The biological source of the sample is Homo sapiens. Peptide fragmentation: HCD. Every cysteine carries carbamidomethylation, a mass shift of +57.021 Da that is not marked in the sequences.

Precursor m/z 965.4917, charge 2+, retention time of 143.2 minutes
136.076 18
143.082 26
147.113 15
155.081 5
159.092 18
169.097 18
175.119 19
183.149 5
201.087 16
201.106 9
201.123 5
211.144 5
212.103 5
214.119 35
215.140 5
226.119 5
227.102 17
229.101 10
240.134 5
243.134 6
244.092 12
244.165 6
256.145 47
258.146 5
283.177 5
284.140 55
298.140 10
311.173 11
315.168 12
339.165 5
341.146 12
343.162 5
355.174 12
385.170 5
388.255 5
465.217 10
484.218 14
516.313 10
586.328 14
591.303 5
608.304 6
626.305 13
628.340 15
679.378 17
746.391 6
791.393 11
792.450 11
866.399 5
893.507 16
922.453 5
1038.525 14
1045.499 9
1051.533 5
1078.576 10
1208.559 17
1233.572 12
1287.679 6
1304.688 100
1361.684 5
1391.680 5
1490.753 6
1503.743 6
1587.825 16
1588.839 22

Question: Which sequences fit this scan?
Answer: AAAEPWPENATLYQQLK
P(correct): 99%

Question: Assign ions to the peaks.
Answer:
ion	m/z
Imm-Y	136.076
b2	143.082
y1	147.113
Imm-W	159.092
internal-AE	201.087
b3	214.119
internal-TL	215.140
internal-EP	227.102
internal-EN	244.092
internal-PW-CO	256.145
internal-PW	284.140
internal-AEP	298.140
a4	315.168
internal-PEN	341.146
b4	343.162
y3	388.255
internal-AEPW	484.218
y4	516.313
y5	679.378
y6	792.450
y7	893.507
y9	1078.576
b12-H2O	1233.572
y11-NH3	1287.679
y11	1304.688
y12	1490.753
y13	1587.825
y13 iso1	1588.839